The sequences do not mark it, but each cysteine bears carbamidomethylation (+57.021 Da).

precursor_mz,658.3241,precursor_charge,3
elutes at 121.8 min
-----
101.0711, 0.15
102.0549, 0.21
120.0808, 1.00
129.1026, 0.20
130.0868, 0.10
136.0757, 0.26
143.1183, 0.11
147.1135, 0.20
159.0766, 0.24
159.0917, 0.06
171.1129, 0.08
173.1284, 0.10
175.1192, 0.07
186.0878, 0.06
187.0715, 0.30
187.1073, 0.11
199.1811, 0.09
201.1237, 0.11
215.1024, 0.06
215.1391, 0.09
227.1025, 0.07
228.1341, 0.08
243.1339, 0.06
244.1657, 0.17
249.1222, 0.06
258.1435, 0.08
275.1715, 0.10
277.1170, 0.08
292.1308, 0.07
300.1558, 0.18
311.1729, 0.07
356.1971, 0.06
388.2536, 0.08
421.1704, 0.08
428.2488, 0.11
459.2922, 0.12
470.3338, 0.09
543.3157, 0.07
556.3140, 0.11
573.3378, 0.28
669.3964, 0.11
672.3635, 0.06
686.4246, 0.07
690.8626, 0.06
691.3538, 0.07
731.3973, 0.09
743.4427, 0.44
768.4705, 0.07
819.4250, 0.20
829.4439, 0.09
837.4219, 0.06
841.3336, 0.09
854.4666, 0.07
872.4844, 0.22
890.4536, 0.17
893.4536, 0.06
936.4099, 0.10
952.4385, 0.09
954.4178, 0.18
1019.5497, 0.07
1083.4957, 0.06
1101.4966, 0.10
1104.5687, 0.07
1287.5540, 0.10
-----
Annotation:
- 147.1135: y1
- 275.1715: y2
- 388.2536: y3
- 459.2922: y4
- 573.3378: y5
- 686.4246: y6
- 743.4427: y7
- 872.4844: y8
- 1019.5497: y9
- 837.4219: y14++
- 187.0715: b2
- 300.1558: b3
- 841.3336: b7
- 954.4178: b8
- 1101.4966: b9
- 1287.5540: b11
- 129.1026: y1-H2O
- 130.0868: y1-NH3
- 258.1435: y2-NH3
- 556.3140: y5-NH3
- 669.3964: y6-NH3
- 854.4666: y8-H2O
- 936.4099: b8-H2O
- 159.0766: a2
- 143.1183: GL-CO internal
- 171.1129: GL internal
- 186.0878: NA internal
- 228.1341: LN internal
- 249.1222: FE-CO internal
- 277.1170: FE internal
- 292.1308: YQ internal
- 101.0711: imm. Q
- 102.0549: imm. E
- 120.0808: imm. F
- 136.0757: imm. Y
Possible peptides:
#1 DALYQPEIFEGLNALQK with an aluminium ion in place of three protons (+23.958 Da); the site is not settled: fairly high
Species: Rhizobium johnstonii
Neutral mass: 1971.950 Da

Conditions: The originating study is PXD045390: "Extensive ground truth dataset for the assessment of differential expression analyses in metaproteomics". The proteins were cleaved with trypsin. Acquisition: HCD on Orbitrap Exploris 480.